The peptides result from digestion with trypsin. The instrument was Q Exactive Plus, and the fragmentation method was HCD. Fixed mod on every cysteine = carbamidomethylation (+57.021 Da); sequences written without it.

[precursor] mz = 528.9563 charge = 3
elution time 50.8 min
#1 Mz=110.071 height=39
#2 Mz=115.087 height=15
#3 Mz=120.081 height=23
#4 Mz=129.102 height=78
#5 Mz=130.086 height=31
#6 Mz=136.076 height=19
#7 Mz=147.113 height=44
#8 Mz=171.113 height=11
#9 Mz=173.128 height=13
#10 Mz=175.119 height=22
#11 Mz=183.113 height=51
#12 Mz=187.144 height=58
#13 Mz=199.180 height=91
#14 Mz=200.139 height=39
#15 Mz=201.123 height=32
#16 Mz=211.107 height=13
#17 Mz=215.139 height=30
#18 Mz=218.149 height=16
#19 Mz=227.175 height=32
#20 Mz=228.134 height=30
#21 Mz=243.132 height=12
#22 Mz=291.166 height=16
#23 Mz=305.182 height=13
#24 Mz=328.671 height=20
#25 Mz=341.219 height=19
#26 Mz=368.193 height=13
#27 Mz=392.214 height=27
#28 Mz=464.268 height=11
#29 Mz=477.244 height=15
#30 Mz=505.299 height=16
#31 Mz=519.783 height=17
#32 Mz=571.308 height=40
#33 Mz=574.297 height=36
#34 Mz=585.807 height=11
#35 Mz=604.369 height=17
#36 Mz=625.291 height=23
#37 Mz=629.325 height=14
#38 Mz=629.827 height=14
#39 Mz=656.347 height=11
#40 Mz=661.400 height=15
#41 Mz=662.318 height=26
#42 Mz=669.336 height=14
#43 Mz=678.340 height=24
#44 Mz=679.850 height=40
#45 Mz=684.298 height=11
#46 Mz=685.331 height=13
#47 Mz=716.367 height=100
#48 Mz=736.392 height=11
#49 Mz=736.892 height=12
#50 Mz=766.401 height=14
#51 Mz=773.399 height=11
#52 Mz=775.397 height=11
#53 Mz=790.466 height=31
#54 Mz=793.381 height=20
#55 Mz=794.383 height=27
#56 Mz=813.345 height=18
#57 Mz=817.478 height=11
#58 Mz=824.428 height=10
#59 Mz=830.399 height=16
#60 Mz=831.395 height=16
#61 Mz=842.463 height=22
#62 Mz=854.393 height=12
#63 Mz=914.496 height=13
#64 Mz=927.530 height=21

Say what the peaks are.
y1 = 147.113, y2 = 218.149, y3 = 305.182, y4 = 392.214, y5 = 505.299, y6 = 604.369, y8 = 790.466, y9 = 927.530, y9++ = 464.268, y11++ = 585.807, y12++ = 629.325, y13++ = 679.850, y14++ = 736.392, b2 = 227.175, y1-H2O = 129.102, y1-NH3 = 130.086, y2-H2O = 200.139, y2-NH3 = 201.123, y10-NH3++ = 519.783, a2 = 199.180, H immonium = 110.071, y12++ isotope = 629.827, y14++ isotope = 736.892

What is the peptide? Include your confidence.
ILTSDQHSVVISSAK 99%